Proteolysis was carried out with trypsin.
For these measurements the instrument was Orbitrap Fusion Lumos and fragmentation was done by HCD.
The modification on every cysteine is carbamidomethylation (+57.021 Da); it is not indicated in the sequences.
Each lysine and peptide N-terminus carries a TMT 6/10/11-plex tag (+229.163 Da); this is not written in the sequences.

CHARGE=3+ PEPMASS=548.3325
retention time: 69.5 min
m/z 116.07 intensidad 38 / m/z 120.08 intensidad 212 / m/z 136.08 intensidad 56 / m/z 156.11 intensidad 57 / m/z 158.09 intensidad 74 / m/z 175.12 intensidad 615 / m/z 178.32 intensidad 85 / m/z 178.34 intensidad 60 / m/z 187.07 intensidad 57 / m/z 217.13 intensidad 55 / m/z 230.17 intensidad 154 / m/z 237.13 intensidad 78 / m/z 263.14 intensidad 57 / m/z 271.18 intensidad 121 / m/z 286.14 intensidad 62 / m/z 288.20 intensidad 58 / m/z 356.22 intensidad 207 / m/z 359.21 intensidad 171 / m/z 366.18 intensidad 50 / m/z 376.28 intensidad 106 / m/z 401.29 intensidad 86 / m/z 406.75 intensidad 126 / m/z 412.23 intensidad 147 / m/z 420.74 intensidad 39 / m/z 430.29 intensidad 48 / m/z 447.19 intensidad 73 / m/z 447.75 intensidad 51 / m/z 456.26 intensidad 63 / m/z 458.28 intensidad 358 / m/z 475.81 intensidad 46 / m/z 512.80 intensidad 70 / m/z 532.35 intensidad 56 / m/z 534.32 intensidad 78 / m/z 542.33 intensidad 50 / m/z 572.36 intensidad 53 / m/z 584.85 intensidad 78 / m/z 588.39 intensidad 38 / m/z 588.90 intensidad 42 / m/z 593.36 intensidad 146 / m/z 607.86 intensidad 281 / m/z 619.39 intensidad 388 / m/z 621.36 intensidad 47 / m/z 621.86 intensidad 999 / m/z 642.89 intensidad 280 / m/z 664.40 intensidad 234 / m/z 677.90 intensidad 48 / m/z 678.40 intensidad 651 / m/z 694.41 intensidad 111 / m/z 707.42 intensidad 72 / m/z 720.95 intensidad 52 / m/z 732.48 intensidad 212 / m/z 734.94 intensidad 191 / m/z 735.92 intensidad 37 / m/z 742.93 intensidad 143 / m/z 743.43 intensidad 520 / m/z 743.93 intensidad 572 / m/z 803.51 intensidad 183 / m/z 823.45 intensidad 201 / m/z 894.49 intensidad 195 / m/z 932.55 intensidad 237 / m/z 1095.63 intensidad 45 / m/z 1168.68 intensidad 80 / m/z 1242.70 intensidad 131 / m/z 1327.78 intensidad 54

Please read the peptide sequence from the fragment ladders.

The 3+ precursor at m/z 548.3325 corresponds to a neutral mass of 1641.976 Da.

Here is the y series, read from the C-terminus and starting from water plus a proton (19.018):
y1 175.12: +156.10 = R
y2 288.20: +113.08 = L/I
y3 401.29: +113.09 = L/I
y5 619.39: +218.10 = perhaps A + F (order unknown)
y6 732.48: +113.09 = L/I
y7 803.51: +71.03 = A
y8 932.55: +129.04 = E
Subtracting the last y ion from MH+: 710.43 = a gap of unknown composition

b series (read from the N-terminus; start 1.007, a proton):
b1 359.21: +358.20 = E with the terminal +229.16
b2 458.28: +99.07 = V
b 1095.63: +637.35 = a gap of unknown composition
b 1242.70: +147.07 = F
MH+ less water exceeds the last b ion by 382.27, corresponding to a gap of unknown composition

Given the precursor mass, the b ion at 458.28 and the y ion at 932.55 break bonds that are 253.16 apart: perhaps P + R (order unknown)
Given the precursor mass, the b ion at 1095.63 and the y ion at 619.39 break bonds that are 71.03 apart: A

Putting the steps together: EV[gap 253.16]EALAFLLR. This is not a full sequence. L stands for leucine or isoleucine, which have the same mass.

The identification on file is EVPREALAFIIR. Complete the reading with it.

PR weighs 253.154, for the gap of 253.16.
Whole peptide: calculated 1641.977 Da, measured 1641.976.

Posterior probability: 99%
Ions assigned: 175.12 is y1 +R | 288.20 is y2 +I | 401.29 is y3 +I | 619.39 is y5 +AF | 732.48 is y6 +L | 803.51 is y7 +A | 932.55 is y8 +E | 593.36 is y10^2 +PR | 642.89 is y11^2 +V | 359.21 is b1 +E | 458.28 is b2 +V | 356.22 is b4^2 +PR | 420.74 is b5^2 +E | 456.26 is b6^2 +A | 512.80 is b7^2 +L | 1095.63 is b8 +A | 1242.70 is b9 +F | 621.86 is b9^2 | 678.40 is b10^2 +I | 734.94 is b11^2 +I | 158.09 is y1-NH3 | 271.18 is y2-NH3 | 1168.68 is y10-NH3 | 584.85 is y10-NH3^2 | 694.41 is b4-NH3 | 823.45 is b5-NH3 | 412.23 is b5-NH3^2 | 894.49 is b6-NH3 | 447.75 is b6-NH3^2 | 430.29 is a2 | 542.33 is prec-H2O^3 | 120.08 is imm(F) | 230.17 is tag ion